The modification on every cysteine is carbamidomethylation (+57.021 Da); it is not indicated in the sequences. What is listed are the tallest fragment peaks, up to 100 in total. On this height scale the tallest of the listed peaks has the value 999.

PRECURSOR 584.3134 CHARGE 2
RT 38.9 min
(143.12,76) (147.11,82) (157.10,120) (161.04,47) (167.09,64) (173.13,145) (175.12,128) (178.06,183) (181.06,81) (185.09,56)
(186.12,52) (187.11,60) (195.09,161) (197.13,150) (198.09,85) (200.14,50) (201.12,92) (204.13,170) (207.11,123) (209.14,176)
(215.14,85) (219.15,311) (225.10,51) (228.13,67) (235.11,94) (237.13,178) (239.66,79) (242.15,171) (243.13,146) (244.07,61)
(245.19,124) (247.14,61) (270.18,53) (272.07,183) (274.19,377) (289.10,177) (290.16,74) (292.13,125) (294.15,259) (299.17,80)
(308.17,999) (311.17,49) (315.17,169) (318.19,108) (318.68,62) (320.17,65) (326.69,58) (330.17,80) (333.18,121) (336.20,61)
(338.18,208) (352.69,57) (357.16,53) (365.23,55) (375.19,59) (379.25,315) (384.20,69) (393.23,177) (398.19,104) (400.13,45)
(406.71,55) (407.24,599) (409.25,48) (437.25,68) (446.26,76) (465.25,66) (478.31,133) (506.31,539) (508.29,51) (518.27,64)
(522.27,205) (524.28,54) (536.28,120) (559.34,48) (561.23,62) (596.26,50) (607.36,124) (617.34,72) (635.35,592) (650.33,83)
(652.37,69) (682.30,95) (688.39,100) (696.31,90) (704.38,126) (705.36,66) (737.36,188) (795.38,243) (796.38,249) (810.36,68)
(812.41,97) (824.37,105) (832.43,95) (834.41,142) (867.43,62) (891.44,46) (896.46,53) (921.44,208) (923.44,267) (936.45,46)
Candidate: IGHVVECQIL
Confidence in the match: high
Lower-ranked matches: none
Precursor error: +0.4 ppm; Share of listed intensity explained: 38%; Cleavages seen: 6 of 9; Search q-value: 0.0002; Cleavage: one end was not made by the enzyme
What each peak is:
- y2, 245.19
- b3, 308.17
- b4, 407.24
- b5, 506.31
- b6, 635.35
- b7, 795.38
- b7++, 398.19
- b8, 923.44
- b3-H2O, 290.16
- b6-H2O, 617.34
- a2, 143.12
- a4, 379.25
- a5, 478.31
- a6, 607.36
- GHV internal, 294.15
- HVV internal, 336.20
- GHVV internal, 393.23
- HVVE internal, 465.25
- b7 isotope, 796.38

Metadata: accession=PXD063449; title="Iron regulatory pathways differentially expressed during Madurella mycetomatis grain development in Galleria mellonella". Sample from Madurella mycetomatis. Protein digestion was performed with trypsin. Run on Q Exactive, fragmented with HCD.